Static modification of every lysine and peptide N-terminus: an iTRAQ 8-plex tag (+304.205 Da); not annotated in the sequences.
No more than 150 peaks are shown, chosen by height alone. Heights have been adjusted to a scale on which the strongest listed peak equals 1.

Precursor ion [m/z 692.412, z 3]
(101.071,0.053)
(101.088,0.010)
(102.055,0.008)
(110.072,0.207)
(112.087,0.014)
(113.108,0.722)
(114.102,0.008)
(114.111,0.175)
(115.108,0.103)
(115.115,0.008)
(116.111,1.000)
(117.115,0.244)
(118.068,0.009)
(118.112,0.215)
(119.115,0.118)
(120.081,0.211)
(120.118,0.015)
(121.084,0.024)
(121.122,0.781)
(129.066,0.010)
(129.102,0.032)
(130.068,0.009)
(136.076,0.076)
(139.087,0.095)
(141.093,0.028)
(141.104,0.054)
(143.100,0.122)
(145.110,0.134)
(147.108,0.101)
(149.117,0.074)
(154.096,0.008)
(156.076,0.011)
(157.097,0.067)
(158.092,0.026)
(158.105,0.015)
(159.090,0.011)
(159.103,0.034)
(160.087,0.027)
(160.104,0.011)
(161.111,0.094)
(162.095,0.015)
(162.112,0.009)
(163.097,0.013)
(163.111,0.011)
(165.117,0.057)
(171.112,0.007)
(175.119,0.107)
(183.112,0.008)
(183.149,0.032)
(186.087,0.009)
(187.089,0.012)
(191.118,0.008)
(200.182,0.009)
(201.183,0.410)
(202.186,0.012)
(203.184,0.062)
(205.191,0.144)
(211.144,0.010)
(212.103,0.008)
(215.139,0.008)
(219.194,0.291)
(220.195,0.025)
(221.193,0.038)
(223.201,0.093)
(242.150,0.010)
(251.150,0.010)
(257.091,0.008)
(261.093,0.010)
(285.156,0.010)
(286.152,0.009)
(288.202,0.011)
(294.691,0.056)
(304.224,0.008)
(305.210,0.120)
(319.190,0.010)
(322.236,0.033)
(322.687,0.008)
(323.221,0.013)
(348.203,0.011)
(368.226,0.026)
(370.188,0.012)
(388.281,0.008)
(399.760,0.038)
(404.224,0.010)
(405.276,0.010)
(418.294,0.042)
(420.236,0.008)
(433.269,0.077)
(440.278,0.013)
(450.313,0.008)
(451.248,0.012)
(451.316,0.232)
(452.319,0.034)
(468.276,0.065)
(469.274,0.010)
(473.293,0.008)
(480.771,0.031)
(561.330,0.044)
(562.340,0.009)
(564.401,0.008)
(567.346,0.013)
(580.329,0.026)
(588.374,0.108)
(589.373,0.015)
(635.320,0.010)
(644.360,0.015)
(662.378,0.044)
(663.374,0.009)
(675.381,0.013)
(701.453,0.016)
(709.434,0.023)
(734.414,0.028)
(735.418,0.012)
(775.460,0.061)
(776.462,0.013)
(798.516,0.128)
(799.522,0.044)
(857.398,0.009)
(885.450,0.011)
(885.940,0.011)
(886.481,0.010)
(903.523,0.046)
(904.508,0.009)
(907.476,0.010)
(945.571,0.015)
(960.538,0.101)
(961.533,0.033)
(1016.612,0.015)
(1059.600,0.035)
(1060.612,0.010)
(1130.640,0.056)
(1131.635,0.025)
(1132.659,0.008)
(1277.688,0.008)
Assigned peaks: 451.316 y1 +K; 588.374 y2 +H; 294.691 y2++; 701.453 y3 +L; 798.516 y4 +P; 399.760 y4++; 945.571 y5 +F; 473.293 y5++; 1016.612 y6 +A; 433.269 b1 +Q; 561.330 b2 +Q; 662.378 b3 +T; 775.460 b4 +L; 903.523 b5 +Q; 960.538 b6 +G; 1059.600 b7 +V; 1130.640 b8 +A; 1277.688 b9 +F; 644.360 b3-H2O; 886.481 b5-NH3; 405.276 a1; 285.156 int QGV; 348.203 int PLH; 101.071 Q immonium; 110.072 H immonium; 305.210 cleaved tag; 113.108 reporter; 114.102 reporter; 114.111 reporter; 115.108 reporter; 115.115 reporter; 116.111 reporter; 117.115 reporter; 118.112 reporter; 119.115 reporter; 120.118 reporter; 121.122 reporter; 452.319 y1 iso1; 589.373 y2 iso1; 776.462 b4 iso1; 799.522 y4 iso1; 961.533 b6 iso1; 1060.612 b7 iso1; 1131.635 b8 iso1
Potential peptides:
1. QQTLQGVAFPLHK: very strong
Modifications: only the fixed ones
Theoretical neutral mass: 2074.2149 Da
Matched intensity: 61%
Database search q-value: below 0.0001
Protein match: Twinfilin-1 (A0A3Q1F0B6)
Protein positions: 173-185
Species: Acanthochromis polyacanthus
Neutral mass: 2074.214 Da
Stretches of unproven order: none

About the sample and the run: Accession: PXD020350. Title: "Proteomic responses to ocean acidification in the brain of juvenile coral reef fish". This sample is of Acanthochromis polyacanthus origin. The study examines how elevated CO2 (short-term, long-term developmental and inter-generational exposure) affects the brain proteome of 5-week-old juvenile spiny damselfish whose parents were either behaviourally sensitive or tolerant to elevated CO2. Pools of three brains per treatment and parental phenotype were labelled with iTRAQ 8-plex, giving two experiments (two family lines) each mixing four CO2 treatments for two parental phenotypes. Sample conditions: material: whole brain; time: juvenile, 5 weeks old; extract: protein, tryptic peptides, SCX fractionated; mixed channels: control and elevated CO2 (short-term, long-term, inter-generational) for sensitive and tolerant parental phenotypes. Peptides were produced with trypsin as the protease. These spectra were measured on Q Exactive HF.